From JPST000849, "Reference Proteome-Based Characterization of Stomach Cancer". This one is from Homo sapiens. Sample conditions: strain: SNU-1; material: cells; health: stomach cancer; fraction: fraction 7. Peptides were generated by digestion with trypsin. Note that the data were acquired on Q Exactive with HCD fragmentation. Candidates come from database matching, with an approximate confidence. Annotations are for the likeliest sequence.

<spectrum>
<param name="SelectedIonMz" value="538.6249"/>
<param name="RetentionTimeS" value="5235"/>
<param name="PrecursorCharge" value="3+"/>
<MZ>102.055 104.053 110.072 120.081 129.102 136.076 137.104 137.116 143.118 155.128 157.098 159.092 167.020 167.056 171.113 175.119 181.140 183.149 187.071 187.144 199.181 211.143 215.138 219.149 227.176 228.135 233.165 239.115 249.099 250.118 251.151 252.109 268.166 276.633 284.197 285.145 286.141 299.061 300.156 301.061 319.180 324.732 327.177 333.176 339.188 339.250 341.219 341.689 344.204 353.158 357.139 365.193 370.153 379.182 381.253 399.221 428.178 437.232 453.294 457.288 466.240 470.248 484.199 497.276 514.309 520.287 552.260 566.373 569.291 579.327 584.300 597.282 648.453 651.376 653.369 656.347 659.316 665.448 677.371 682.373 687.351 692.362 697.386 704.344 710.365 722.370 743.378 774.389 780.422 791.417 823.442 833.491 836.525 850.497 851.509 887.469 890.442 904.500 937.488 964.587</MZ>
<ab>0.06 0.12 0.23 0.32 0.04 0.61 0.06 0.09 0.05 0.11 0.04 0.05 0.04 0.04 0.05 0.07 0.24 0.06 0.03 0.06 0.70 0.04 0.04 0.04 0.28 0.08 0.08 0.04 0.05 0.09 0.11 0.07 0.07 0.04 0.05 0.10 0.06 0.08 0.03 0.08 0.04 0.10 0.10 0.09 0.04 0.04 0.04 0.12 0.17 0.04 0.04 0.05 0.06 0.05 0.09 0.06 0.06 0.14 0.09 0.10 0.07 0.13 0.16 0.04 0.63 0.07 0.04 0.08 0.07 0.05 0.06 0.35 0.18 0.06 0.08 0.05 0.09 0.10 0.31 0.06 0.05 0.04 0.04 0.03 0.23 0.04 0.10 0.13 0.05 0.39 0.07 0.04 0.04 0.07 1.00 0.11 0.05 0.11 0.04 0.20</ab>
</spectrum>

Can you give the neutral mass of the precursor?
The m/z less the proton mass (1.00728), all multiplied by 3, is 1612.853 Da.

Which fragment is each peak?
m/z 181.140: y_1 +R[Label:13C(6)]
m/z 344.204: y_2 +Y
m/z 457.288: y_3 +L
m/z 514.309: y_4 +G
m/z 677.371: y_5 +Y
m/z 339.188: y_5²⁺
m/z 791.417: y_6 +N
m/z 904.500: y_7 +L
m/z 370.153: b_3 +MTH
m/z 484.199: b_4 +N
m/z 597.282: b_5 +L
m/z 710.365: b_6 +L
m/z 823.442: b_7 +L
m/z 937.488: b_8 +N
m/z 327.177: y_2-NH3
m/z 497.276: y_4-NH3
m/z 774.389: y_6-NH3
m/z 887.469: y_7-NH3
m/z 692.362: b_6-H2O
m/z 569.291: a_5
m/z 682.373: a_6
m/z 341.219: int NLL
m/z 353.158: int THN
m/z 365.193: int HNL
m/z 466.240: int THNL
m/z 104.053: imm. M
m/z 110.072: imm. H
m/z 136.076: imm. Y

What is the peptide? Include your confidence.
1. MTHNLLLNYGLYR[Label:13C(6)] (0.99)

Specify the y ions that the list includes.
y1, y2, y3, y4, y5, y6 and y7.

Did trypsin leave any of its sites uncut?
No missed sites.